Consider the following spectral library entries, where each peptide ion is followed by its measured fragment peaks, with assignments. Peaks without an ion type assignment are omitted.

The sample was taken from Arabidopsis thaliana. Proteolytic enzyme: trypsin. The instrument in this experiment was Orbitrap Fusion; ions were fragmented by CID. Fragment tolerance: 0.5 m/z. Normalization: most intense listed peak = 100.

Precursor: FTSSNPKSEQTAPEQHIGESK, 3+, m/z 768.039
1035.28|100 (b19^2); 1024.45|95 (y9); 1027.90|89 (y19^2); 1025.54|71 (y9 isotope); 941.82|65 (b17^2); 548.18|48 (y10^2); 234.17|35 (y2); 537.15|33 (b5)
1278.72|33 (b12); 1078.47|32 (b20^2 or y20^2); 984.16|31 (y18^2); 1025.86|27 (b19-H2O^2); 670.46|27 (y6); 883.93|26 (y16^2); 978.54|25 (b9)
How sure: 99%